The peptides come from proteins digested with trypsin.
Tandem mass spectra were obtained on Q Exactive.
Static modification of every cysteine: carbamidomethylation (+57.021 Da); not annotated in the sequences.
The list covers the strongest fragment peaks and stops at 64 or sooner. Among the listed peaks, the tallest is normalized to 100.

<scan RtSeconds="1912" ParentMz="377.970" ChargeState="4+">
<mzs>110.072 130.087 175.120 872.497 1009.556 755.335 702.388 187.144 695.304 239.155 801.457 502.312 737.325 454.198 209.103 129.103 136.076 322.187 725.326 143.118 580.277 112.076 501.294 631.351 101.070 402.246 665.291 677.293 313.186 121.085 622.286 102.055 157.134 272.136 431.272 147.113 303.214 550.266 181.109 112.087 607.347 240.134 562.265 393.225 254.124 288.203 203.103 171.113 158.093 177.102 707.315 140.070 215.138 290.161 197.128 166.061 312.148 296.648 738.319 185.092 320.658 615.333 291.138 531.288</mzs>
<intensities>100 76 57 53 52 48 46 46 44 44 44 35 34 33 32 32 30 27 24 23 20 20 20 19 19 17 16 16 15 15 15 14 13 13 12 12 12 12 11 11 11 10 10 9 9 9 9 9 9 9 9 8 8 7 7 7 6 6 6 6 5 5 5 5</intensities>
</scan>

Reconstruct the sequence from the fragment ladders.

The neutral mass of the precursor (m/z 377.970, 4+) is 1507.851 Da.

We read the y series from the C-terminus, starting from water plus a proton (19.018):
y1 175.120: +156.102 = R
y2 303.214: +128.094 = K
y3 431.272: +128.058 = Q
y4 502.312: +71.040 = A
y5 631.351: +129.039 = E
y6 702.388: +71.037 = A
y7 801.457: +99.069 = V
y8 872.497: +71.040 = A
y9 1009.556: +137.059 = H
Remaining mass between the last y ion and MH+: 499.30 = a gap of unknown composition

Partial sequence: [gap 499.30]HAVAEAQKR.

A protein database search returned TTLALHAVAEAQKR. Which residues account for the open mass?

Gap 499.30 -> TTLAL (499.301)
Total: 1507.847 Da calculated, 1507.851 Da from the precursor.

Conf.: very high
Assigned peaks: 110.072: imm(H), 175.120: y1, 872.497: y8, 1009.556: y9, 702.388: y6, 801.457: y7, 502.312: y4, 322.187: ALH internal, 631.351: y5, 101.070: imm(Q), 102.055: imm(E), 431.272: y3, 303.214: y2, 112.087: imm(R-NH3), 393.225: ALHA internal, 203.103: b2, 158.093: y1-NH3, 185.092: b2-H2O